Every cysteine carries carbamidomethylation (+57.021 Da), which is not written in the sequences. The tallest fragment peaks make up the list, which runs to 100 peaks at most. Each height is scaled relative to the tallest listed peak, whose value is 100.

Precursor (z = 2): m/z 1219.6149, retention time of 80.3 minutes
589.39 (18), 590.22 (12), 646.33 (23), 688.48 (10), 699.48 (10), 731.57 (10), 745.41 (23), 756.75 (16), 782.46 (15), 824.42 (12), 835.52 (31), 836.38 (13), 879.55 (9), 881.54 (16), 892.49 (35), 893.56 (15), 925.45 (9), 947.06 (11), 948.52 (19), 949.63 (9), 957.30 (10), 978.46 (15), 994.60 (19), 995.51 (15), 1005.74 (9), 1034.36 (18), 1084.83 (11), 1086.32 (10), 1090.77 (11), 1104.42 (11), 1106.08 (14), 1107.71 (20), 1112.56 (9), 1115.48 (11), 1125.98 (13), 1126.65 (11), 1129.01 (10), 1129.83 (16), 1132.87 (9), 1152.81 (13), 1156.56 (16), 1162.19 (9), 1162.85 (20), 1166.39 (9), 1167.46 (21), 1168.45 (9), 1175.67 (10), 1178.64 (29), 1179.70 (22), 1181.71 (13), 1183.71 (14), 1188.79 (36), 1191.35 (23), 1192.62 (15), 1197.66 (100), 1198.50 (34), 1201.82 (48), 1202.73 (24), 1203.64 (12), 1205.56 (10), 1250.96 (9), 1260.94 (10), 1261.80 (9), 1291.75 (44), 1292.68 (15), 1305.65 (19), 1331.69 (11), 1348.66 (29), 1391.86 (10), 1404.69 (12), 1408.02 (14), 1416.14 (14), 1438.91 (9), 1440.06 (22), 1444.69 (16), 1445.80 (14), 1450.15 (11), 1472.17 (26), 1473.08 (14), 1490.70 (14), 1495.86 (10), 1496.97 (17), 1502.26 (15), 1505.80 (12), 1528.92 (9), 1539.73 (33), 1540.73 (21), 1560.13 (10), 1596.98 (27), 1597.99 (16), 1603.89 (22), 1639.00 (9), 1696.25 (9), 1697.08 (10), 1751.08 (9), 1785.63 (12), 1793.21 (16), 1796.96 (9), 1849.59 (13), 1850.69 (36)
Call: LAQAVMYGAEIIAIDGNFDDALK
Match probability: 90%
PTMs: none
Monoisotopic mass: 2437.2199 Da
Mass error: -1.9 ppm
Intensity explained: 13%
Bonds covered: 6 of 22
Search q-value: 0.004
Protein match: Threonine synthase (thrC, P04990)
Order not shown by the fragments: L1-E10, G16-K23
Fragment annotation:
mz,ion
1291.75,y12
1178.64,y11
1179.70,y11 M+1
1107.71,y10
994.60,y9
1444.69,b14
1292.68,y12 M+1
995.51,y9 M+1
1445.80,b14 M+1
1404.69,y13
1331.69,b13
879.55,y8

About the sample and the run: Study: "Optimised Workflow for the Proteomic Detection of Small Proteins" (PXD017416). Material from Bacillus subtilis subsp. subtilis str. 168 was analysed. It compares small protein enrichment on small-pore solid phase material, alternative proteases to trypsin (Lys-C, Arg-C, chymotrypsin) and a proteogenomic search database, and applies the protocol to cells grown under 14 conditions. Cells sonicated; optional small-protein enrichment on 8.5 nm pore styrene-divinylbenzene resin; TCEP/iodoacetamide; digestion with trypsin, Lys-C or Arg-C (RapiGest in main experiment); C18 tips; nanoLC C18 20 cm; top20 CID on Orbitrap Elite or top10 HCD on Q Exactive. Sample conditions: strain: 168 trp+; material: cells (intracellular proteins); extract: Lys-C digest; method: LTQ Orbitrap Elite, CID. Protease for the digest: trypsin. The method of fragmentation was CID. Fragment masses are of low resolution, good to about 0.5 m/z.